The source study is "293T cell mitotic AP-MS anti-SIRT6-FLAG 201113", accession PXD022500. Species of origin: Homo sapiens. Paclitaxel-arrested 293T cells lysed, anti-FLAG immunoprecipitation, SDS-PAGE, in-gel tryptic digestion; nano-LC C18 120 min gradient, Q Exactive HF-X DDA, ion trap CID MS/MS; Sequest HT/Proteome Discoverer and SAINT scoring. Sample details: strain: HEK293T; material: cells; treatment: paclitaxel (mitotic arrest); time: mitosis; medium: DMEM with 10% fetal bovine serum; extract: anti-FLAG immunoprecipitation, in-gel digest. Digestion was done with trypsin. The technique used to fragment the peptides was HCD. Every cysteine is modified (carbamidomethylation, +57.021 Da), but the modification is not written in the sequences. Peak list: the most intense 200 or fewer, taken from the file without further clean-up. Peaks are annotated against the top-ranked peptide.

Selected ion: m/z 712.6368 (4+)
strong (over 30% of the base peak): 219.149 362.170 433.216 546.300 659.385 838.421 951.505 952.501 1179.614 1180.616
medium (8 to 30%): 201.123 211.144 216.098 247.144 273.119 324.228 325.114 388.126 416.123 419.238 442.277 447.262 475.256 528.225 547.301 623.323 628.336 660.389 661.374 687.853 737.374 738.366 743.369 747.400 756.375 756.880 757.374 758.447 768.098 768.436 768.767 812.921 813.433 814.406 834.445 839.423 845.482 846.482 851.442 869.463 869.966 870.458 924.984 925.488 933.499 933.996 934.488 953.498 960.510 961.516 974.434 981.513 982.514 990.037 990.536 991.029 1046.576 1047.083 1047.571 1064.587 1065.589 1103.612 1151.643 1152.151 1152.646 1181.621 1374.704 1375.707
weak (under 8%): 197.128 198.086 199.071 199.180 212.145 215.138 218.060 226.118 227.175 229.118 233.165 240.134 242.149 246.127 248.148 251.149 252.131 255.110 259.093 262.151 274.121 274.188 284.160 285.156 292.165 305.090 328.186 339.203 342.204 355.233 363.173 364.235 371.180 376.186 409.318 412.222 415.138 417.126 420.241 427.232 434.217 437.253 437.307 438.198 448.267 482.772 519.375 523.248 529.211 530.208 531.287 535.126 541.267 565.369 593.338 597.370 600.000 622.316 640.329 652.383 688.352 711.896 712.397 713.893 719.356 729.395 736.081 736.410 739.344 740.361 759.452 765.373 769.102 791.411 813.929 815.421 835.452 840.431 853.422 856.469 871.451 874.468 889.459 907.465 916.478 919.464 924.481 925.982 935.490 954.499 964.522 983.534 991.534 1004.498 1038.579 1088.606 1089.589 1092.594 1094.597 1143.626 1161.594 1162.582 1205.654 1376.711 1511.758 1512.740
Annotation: 546.300 -> y5 | 659.385 -> y6 | 433.216 -> y4 | 990.536 -> y18²⁺+i | 845.482 -> y8 | 756.375 -> b7 | 990.037 -> y18²⁺ | 768.436 -> y21³⁺+i | 273.119 -> b3 | 738.366 -> b7-H2O | 547.301 -> y5+i | 991.029 -> y18²⁺+2i | 960.510 -> y9 | 869.463 -> b8 | 1047.083 -> y19²⁺+i | 324.228 -> int LPL | 1046.576 -> y19²⁺ | 924.984 -> y17-NH3²⁺ | 1374.704 -> y13 | 660.389 -> y6+i | 416.123 -> b4-NH3 | 981.513 -> y18-NH3²⁺ | 1152.151 -> y21²⁺+i | 933.499 -> y17²⁺ | 851.442 -> b8-H2O | 925.488 -> y17-NH3²⁺+i | 1152.646 -> y21²⁺+2i | 846.482 -> y8+i | 528.225 -> b5-H2O | 1375.707 -> y13+i | 757.374 -> b7+i | 687.853 -> y13²⁺ | 933.996 -> y17²⁺+i | 961.516 -> y9+i | 768.767 -> y21³⁺+2i | 768.098 -> y21³⁺ | 758.447 -> y7 | 812.921 -> y15²⁺ | 1151.643 -> y21²⁺ | 216.098 -> b2 | 355.233 -> int LIQ | 1094.597 -> y20-NH3²⁺ | 991.534 -> y18²⁺+3i | 924.481 -> y17-H2O²⁺ | 1092.594 -> b10-H2O | 1088.606 -> y10 | 1511.758 -> y14 | 925.982 -> y17-NH3²⁺+2i | 688.352 -> y13²⁺+i | 434.217 -> y4+i | 1205.654 -> b11-H2O | 739.344 -> b7-NH3 | 274.121 -> b3+i | 305.090 -> int SGC | 565.369 -> int PLLIQ | 964.522 -> b9-H2O | 255.110 -> b3-H2O | 769.102 -> y21³⁺+3i | 1376.711 -> y13+2i | 759.452 -> y7+i | 285.156 -> int LGN | 417.126 -> b4-NH3+i | 529.211 -> b5-NH3 | 199.071 -> b2-NH3 | 415.138 -> b4-H2O | 364.235 -> int LLH | 262.151 -> y2 | 198.086 -> b2-H2O
Putative IDs:
1. QSGCLPLLIQLLHGNDKDSVLLGNSR (0.99)
PTMs: only the fixed ones
Molecular formula: C122H207N37O39S
Theoretical neutral mass: 2846.5073 Da
Bond coverage: 17 of 25
From protein: Adenomatous polyposis coli protein (APC, P25054)
Position in protein: 349-374
Measured neutral mass: 2846.518 Da
Order not fixed by the main ion series: Q1-S2, C4-L5, P6-L7, Q10-L11, G14-D16, G23-N24, S25-R26